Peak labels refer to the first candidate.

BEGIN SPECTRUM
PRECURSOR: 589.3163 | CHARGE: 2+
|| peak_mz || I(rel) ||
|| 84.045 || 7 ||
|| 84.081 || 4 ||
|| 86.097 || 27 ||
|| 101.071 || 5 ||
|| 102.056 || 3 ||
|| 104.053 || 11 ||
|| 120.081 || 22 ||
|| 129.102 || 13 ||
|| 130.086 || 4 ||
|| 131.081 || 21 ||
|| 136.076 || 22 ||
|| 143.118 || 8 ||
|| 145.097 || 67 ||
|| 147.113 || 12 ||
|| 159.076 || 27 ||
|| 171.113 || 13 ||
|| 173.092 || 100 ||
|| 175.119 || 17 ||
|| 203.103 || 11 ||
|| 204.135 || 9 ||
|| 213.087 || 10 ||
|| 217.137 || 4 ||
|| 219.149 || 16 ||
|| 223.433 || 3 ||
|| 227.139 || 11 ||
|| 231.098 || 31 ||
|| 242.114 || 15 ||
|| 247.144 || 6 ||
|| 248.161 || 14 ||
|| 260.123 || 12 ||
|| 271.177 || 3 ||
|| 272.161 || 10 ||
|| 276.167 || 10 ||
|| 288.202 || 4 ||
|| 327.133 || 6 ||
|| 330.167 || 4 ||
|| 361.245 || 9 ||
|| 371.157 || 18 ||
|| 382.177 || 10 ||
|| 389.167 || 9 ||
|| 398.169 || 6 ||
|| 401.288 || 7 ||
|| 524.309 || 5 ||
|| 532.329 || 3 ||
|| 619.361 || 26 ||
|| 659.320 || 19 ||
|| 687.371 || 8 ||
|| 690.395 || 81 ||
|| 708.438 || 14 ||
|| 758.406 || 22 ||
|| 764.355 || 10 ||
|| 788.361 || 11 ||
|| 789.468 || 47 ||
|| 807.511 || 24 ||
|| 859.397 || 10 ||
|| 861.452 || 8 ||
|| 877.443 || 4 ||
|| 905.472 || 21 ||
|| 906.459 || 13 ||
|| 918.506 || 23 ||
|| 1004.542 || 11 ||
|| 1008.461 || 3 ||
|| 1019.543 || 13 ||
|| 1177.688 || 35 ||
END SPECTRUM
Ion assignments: {"84.05": "immonium E-H2O", "86.10": "immonium L/I", "102.06": "immonium E", "104.05": "immonium M", "131.08": "a(2)", "159.08": "b(2)", "175.12": "y(1)", "242.11": "b(3)-H2O", "260.12": "b(3)", "271.18": "y(2)-NH3", "288.20": "y(2)", "330.17": "internal TEV", "371.16": "b(4)-H2O", "389.17": "b(4)", "401.29": "y(3)", "532.33": "y(4)", "619.36": "y(5)", "690.40": "y(6)", "789.47": "y(7)", "918.51": "y(8)", "1019.54": "y(9)"}
Possible sequences:
1) SATEVASMILR | 99%
Modifications: none
Molecular formula: C49H88N14O17S
Calculated mass: 1176.6173 Da
Mass error: +0.7 ppm
Cleavages seen: 9 of 10
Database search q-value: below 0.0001
From protein: Archaeal thermosome (ths5, A0A060HJE7)
Location: 512-522
Neutral mass: 1176.618 Da
Order not shown by the fragments: S1-A2

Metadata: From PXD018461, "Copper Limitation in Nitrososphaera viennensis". This one is from Nitrososphaera viennensis EN76. Conditions of this sample: strain: EN76; material: cells; treatment: copper limitation (TETA chelator); time: 13 days; extract: TRIzol protein extract. The peptides result from digestion with trypsin. These spectra were measured on Q Exactive Plus. The software merged each recognised isotope cluster into one peak at charge 1.